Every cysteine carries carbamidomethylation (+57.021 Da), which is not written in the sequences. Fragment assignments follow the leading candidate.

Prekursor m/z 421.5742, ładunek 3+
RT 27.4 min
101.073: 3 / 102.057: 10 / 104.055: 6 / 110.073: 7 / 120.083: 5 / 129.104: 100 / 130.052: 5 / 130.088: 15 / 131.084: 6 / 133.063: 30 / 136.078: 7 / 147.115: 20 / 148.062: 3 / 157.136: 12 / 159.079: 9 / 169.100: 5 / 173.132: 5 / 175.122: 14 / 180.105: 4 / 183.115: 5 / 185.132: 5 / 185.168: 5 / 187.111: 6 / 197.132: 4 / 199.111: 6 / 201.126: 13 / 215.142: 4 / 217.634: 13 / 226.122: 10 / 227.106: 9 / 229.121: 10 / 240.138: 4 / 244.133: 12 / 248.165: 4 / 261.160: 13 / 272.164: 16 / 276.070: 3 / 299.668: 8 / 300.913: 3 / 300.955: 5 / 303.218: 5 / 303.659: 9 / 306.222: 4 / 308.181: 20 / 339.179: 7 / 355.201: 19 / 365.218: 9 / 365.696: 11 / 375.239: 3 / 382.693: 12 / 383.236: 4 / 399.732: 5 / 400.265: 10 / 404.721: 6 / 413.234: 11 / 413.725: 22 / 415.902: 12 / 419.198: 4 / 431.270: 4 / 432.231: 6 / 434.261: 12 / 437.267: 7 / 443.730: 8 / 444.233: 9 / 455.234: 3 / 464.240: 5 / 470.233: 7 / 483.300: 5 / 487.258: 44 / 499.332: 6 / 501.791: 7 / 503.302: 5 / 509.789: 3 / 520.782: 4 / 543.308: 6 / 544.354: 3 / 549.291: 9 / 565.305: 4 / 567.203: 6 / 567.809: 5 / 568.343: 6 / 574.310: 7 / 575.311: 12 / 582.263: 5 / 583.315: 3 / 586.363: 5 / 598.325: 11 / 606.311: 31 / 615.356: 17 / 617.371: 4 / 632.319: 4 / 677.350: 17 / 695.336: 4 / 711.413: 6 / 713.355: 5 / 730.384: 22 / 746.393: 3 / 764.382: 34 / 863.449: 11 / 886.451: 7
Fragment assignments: 175.122 (y1+ +R), 303.218 (y2+ +K), 434.261 (y3+ +M), 217.634 (y3++), 549.291 (y4+ +D), 606.311 (y5+ +G), 303.659 (y5++), 677.350 (y6+ +A), 339.179 (y6++), 764.382 (y7+ +S), 382.693 (y7++), 863.449 (y8+ +V), 432.231 (y8++), 567.809 (y11++ +SAL), 400.265 (b4+), 499.332 (b5+ +V), 586.363 (b6+ +S), 199.111 (b2-NH3+), 383.236 (b4-NH3+), 415.902 (parent-NH3+++), 272.164 (internal SAL), 104.055 (immonium M)
Leading candidate: KSALVSAGDMKR (confident, 99%)
Calculated monoisotopic mass: 1261.6813 Da | Precursor mass error: +15.4 ppm | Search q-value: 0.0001 | Measured neutral mass: 1261.701 Da | Residues whose order the peaks leave open: S2-L4

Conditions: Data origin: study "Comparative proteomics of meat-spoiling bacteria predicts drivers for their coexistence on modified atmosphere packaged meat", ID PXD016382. Proteins were subjected to digestion with trypsin. The peptide ions were fragmented by HCD; the mass spectrometer was Q Exactive HF-X.